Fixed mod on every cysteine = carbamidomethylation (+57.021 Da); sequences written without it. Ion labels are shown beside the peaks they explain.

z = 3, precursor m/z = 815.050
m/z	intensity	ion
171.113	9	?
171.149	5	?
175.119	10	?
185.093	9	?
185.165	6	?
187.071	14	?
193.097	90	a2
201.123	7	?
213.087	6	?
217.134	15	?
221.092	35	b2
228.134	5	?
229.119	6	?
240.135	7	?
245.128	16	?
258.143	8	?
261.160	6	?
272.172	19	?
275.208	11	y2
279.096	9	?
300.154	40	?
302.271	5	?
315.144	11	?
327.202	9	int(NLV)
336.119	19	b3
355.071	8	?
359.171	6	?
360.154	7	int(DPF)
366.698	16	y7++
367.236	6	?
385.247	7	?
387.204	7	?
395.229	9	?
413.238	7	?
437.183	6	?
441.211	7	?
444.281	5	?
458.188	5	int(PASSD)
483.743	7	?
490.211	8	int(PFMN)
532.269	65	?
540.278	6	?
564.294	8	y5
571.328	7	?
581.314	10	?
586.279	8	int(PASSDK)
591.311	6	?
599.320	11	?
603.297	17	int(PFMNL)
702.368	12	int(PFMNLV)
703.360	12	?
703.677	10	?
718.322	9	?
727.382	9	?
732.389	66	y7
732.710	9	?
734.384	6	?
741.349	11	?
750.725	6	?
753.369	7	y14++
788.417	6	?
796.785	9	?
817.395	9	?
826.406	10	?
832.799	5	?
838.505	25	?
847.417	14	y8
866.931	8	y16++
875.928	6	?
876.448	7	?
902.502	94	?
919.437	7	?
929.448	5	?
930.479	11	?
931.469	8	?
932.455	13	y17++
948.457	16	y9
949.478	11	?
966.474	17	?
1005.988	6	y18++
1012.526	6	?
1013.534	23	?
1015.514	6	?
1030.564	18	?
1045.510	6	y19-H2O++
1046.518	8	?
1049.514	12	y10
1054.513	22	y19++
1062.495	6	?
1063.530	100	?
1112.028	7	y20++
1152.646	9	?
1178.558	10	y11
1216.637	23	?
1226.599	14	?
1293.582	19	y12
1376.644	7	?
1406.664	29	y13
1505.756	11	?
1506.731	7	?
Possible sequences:
1. GYDPFMNLVLDETTDPASSDKK [secure, 99%]
Molecular formula: C106H163N25O39S | Explained intensity: 34% | Cleavages seen: 15 of 21 | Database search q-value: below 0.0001 | Source protein: Small nuclear ribonucleoprotein G (SmG, D8LRR0) | Taxon: Ectocarpus siliculosus | Precursor neutral mass: 2442.128 Da
Apparently also in the isolation window: EGLLWQPTLM(+15.99)SPLK (2+), giving 187.071 [b2]; 300.154 [b3]; 413.238 [b4]; 444.281 [y4]; 599.320 [b5]; 727.382 [b6]; 902.502 [y8]; 1030.564 [y9]; 1216.637 [y10]

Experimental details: Species sampled: Ectocarpus siliculosus. Digestion: trypsin. Fragmentation by HCD; spectra measured on Q Exactive HF-X.